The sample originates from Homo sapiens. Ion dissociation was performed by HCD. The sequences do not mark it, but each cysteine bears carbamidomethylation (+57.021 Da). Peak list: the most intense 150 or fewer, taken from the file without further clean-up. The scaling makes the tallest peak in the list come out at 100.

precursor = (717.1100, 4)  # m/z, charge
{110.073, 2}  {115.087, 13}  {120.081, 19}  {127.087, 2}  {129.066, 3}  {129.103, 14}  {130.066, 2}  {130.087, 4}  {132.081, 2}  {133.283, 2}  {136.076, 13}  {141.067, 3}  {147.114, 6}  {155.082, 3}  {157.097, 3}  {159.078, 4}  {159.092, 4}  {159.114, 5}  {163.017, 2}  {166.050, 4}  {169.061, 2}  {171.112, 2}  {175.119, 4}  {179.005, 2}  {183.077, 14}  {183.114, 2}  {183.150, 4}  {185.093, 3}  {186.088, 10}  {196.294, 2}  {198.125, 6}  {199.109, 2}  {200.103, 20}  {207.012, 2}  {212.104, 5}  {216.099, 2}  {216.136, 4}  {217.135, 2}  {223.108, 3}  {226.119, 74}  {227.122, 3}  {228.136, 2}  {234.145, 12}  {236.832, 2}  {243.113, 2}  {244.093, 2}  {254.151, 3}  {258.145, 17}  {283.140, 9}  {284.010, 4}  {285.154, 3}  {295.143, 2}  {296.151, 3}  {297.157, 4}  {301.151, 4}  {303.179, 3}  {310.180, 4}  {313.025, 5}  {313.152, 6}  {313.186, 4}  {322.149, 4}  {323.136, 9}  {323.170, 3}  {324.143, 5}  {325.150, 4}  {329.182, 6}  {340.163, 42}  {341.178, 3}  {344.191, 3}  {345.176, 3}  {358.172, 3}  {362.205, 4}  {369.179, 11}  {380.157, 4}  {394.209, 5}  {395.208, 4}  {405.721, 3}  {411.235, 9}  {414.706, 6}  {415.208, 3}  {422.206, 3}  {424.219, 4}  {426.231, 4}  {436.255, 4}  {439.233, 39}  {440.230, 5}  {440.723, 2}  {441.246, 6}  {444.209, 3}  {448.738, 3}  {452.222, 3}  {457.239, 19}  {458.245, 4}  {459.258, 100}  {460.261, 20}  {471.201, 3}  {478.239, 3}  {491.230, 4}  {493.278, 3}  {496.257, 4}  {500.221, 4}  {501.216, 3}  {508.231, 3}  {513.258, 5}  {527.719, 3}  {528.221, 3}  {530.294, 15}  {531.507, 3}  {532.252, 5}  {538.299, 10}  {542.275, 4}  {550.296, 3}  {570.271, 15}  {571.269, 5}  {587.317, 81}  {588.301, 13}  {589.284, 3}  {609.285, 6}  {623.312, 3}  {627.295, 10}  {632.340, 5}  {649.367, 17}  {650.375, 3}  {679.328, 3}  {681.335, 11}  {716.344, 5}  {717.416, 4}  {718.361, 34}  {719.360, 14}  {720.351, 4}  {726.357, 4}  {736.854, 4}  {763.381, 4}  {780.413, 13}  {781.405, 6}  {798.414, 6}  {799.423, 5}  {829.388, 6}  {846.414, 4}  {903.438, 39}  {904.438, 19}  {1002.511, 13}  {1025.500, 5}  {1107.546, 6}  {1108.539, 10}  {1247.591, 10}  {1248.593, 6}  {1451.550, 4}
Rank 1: AQTGVMPLPQN(+0.98)VVGPQGGMVGQMGAPQSK
Estimated probability: 0.55
Other possibilities: AQTGVMPLPQ(+0.98)NVVGPQGGMVGQMGAPQSK, 0.20; AQTGVMPLPQNVVGPQGGMVGQMGAPQSK at M+1, 0.20
Species: Homo sapiens
Neutral mass: 2864.411 Da
Peak assignments (best match): int. GP-CO = 127.087 | int. GA = 129.066 | y1-H2O = 129.103 | y1-NH3 = 130.087 | int. TG-H2O = 141.067 | y1 = 147.114 | int. GP = 155.082 | int. GV = 157.097 | int. TG = 159.078 | b2-NH3 = 183.077 | int. QG = 186.088 | int. PQ-CO = 198.125 | b2 = 200.103 | int. QS = 216.099 | y2-H2O = 216.136 | int. PQ = 226.119 | int. PQ 13C = 227.122 | y2 = 234.145 | int. QN(+0.98) = 244.093 | int. VGP = 254.151 | int. TGV = 258.145 | b3-H2O = 283.140 | y6-H2O^2 = 285.154 | int. PQS-H2O = 295.143 | int. APQ = 297.157 | b3 = 301.151 | int. PQS = 313.152 | b4-H2O = 340.163 | y3-H2O = 344.191 | y3-NH3 = 345.176 | b4 = 358.172 | y3 = 362.205 | y8-H2O^2 = 414.706 | y8-H2O^2 13C = 415.208 | int. PLPQ = 436.255 | b5-H2O = 439.233 | y4-H2O = 441.246 | y9^2 = 452.222 | b5 = 457.239 | b5 13C = 458.245 | y4 = 459.258 | y4 13C = 460.261 | int. PQGGM = 471.201 | y5 = 530.294 | b6-H2O = 570.271 | b6-H2O 13C = 571.269 | y6 = 587.317 | y14-H2O^2 = 679.328 | y15^2 = 736.854 | b8-H2O = 780.413 | b8 = 798.414 | b8 13C = 799.423 | y8-NH3 = 829.388 | y8 = 846.414 | y9 = 903.438 | y9 13C = 904.438 | y10 = 1002.511 | y21-H2O^2 = 1025.500 | y13 = 1247.591 | y13 13C = 1248.593